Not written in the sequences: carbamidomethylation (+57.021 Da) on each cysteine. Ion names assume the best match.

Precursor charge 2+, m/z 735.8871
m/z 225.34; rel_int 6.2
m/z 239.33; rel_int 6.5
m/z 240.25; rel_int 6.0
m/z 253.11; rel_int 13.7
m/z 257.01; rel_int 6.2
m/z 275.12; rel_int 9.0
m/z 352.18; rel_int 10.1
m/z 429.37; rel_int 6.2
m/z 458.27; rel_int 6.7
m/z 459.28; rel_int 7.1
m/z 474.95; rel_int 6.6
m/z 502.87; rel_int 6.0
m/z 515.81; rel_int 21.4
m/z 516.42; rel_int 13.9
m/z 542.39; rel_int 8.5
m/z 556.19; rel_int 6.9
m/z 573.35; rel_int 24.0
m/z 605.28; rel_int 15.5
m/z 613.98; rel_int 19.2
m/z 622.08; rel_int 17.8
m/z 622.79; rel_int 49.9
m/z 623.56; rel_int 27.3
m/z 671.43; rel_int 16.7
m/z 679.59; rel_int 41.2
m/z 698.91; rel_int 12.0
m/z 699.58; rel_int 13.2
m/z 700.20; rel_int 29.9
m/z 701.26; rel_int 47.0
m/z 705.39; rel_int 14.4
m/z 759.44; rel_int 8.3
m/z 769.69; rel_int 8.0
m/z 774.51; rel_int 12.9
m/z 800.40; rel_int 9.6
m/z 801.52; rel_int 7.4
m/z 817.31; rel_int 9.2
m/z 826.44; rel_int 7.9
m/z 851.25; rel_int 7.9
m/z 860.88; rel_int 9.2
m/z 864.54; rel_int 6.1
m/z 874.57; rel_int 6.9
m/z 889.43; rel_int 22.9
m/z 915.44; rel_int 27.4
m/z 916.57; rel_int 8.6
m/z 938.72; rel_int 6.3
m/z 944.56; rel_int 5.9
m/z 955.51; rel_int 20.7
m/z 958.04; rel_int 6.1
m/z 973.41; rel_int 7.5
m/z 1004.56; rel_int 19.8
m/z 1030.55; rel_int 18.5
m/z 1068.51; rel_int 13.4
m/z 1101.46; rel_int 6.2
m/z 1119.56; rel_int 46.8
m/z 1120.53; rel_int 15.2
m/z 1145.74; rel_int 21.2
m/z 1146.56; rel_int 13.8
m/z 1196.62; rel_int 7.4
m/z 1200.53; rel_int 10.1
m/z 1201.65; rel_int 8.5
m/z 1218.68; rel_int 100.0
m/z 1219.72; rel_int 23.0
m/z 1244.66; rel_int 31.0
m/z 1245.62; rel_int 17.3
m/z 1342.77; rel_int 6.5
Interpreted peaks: no ion series assigned
Shortlist: unassigned
Precursor neutral mass: 1469.760 Da

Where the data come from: The sample was prepared from Bacillus subtilis subsp. subtilis str. 168. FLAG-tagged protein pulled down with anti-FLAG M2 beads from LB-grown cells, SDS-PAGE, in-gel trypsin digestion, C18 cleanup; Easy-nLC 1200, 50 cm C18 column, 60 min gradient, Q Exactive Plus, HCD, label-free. Conditions of this sample: strain: 168; material: cells; medium: LB; extract: anti-FLAG affinity pull-down, in-gel tryptic digest. Cleaved with trypsin. The instrument used was Q Exactive Plus. Expect fragment mass errors of up to 0.5 m/z.